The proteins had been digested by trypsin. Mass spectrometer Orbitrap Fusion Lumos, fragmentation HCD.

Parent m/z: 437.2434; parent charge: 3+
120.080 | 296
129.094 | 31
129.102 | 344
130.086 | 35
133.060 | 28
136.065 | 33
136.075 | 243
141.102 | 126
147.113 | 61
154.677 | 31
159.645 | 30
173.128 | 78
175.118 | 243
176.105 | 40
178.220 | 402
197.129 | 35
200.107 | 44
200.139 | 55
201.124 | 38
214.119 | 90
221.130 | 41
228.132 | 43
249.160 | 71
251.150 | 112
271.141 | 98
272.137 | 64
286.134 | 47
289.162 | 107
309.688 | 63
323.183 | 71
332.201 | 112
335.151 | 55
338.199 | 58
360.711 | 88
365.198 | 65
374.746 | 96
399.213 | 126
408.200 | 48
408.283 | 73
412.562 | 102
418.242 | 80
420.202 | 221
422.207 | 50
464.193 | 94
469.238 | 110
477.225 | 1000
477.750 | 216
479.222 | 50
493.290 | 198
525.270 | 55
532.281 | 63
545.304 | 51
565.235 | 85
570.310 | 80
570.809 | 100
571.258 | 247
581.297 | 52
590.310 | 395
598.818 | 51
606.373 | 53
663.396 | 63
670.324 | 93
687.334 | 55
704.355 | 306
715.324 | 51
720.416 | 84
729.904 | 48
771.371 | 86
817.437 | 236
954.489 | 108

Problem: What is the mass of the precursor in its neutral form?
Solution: 1308.708 Da; that is (m/z − 1.00728) times 3.

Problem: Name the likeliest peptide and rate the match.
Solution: LK(+114.04)HLNLGMNR [99%]

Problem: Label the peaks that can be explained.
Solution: y_1 = 175.12 | int. LN-CO = 200.14 | int. LN = 228.13 | int. HL = 251.15 | y_2-NH3 = 272.14 | y_2 = 289.16 | b_5++ = 360.71 | y_3 = 420.20 | y_8-NH3++ = 469.24 | y_4 = 477.23 | y_8++ = 477.75 | b_3 = 493.29 | y_5 = 590.31 | y_9++ = 598.82 | b_4 = 606.37 | y_6-NH3 = 687.33 | y_6 = 704.36 | b_5 = 720.42 | y_7 = 817.44 | y_8 = 954.49

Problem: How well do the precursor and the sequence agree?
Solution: The mass error is -0.1 ppm, as the calculated m/z is 437.2434.